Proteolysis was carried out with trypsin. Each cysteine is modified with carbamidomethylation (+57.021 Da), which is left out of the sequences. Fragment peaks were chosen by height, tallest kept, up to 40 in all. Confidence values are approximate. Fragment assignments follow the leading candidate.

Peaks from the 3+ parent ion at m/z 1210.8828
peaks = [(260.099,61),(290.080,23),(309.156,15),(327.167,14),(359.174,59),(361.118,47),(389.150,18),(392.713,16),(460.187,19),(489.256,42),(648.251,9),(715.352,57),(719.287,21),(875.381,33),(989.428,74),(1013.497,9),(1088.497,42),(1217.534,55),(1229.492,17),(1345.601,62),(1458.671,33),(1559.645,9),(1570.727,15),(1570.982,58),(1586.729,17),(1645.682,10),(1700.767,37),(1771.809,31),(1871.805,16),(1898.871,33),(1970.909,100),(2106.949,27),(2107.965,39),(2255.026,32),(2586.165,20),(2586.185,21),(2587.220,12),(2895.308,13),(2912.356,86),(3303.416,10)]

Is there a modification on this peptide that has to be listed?
None.

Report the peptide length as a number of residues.
The peptide is 31 residues long.

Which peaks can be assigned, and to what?
489.256 → y4
715.352 → y6
875.381 → y7
989.428 → y8
1088.497 → y9
1217.534 → y10
1345.601 → y11
1458.671 → y12
1586.729 → y13
1700.767 → y14
1771.809 → y15
1970.909 → y17
2107.965 → y18
2255.026 → y19
2586.185 → y22
2912.356 → y25
359.174 → b3
648.251 → b5
719.287 → b6
2895.308 → y25-17
290.080 → CE internal
309.156 → PTQ-18 internal
327.167 → PTQ internal
361.118 → CEA internal
389.150 → VCE internal
460.187 → VCEA internal

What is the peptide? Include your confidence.
- CVVCEAPTQPYAFHAQANQLQEVNCPEGWAR, very high